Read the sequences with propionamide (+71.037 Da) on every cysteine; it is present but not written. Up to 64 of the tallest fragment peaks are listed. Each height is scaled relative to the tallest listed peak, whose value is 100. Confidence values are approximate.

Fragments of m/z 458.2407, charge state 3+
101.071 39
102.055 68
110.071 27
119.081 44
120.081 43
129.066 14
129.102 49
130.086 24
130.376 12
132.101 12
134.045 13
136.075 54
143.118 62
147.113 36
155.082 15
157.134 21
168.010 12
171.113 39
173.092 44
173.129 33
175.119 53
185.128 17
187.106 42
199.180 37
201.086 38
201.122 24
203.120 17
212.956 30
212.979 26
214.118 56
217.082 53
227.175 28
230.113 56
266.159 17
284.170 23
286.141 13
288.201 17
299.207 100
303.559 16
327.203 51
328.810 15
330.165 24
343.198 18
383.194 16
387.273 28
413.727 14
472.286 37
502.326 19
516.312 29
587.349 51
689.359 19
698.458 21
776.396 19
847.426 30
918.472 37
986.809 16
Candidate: AESLQQEAEVLR, 0.99
Molecular formula: C57H97N17O22; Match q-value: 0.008; Protein: Dynactin subunit 1 (DCTN1, A0A3Q1LJA4); Protein's organism: Bos taurus; Precursor neutral mass: 1371.700 Da; Order not shown by the fragments: A1-E2, S3-E7
Labelled peaks:
  101.071 immonium Q
  102.055 immonium E
  173.092 a(2)
  175.119 y(1)
  201.086 b(2)
  288.201 y(2)
  383.194 b(4)-H2O
  387.273 y(3)
  413.727 y(7)-H2O++
  516.312 y(4)
  587.349 y(5)
Probable co-eluting peptide: TQILAASYELHK/3 at m/z 458.59, with y(1) 147.113, b(2) 230.113, y(2) 284.170, b(3) 343.198, y(5) 689.359, y(6) 776.396, y(7) 847.426

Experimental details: Species of origin: Bos taurus. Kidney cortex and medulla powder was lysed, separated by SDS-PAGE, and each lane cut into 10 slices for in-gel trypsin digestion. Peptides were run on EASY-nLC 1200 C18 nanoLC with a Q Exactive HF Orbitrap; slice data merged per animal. Conditions of this sample: strain: German Holstein; material: kidney cortex and medulla; medium: total mixed ration, 15% crude protein. Proteins were cut into peptides with trypsin. What were the spectra measured on? Q Exactive HF.